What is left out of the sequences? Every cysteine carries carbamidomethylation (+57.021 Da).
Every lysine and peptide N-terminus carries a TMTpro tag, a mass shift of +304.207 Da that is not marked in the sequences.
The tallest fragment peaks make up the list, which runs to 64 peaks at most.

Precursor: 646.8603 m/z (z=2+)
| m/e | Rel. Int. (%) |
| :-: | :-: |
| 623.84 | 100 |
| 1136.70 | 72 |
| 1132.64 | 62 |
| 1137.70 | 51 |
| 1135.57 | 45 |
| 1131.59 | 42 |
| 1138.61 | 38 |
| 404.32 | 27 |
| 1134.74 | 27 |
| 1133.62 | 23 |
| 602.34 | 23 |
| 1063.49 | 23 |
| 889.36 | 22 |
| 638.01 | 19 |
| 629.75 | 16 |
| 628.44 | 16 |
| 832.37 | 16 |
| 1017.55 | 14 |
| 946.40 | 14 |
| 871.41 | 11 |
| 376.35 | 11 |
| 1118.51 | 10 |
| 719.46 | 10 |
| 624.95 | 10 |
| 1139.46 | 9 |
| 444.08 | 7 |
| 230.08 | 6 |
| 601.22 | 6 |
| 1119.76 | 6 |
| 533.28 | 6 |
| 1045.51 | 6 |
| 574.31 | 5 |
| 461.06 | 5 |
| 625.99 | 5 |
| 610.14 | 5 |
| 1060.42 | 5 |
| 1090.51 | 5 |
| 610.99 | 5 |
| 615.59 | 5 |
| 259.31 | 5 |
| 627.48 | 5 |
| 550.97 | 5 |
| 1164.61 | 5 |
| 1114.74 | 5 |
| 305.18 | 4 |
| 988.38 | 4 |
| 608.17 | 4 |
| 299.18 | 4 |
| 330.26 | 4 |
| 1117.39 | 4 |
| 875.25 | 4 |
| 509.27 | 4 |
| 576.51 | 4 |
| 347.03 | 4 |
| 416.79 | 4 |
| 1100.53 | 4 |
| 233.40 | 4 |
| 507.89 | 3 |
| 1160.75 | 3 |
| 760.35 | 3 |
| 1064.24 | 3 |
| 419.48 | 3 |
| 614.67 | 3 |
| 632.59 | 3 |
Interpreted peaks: y3 (347.03), a1 (376.35), b1 (404.32), y4-17 (444.08), b2 (533.28), y5 (574.31), precursor-18^2 (638.01), b4 (719.46), y7 (760.35), b5 (832.37), y8-18 (871.41), y8 (889.36), b6 (946.40), b7 (1017.55), a8 (1090.51), b8-18 (1100.53), b8 (1118.51)
Possible sequences:
1. VT[+27.9949]DALNATR [high]
Chemical formula: C48[13C]7H94N14[15N]2O19; Theoretical neutral mass: 1291.7057 Da; Explained intensity: 21%; Backbone bonds with an ion: 7 of 8; Neutral mass: 1291.706 Da

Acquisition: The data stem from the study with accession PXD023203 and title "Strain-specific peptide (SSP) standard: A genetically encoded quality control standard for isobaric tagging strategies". Taxon: Mus musculus. Conditions of this sample: material: liver; mixed channels: liver from 8 mouse strains (129S1/SvImJ, A/J, C57BL/6J, CAST/EiJ, NOD/ShiLtJ, NZO/HlLtJ, PWK/PhJ, WSB/EiJ). Peptides were generated by digestion with trypsin. Note that the data were acquired on Orbitrap Eclipse with CID fragmentation. MS2 resolution: low (0.5 m/z tolerance).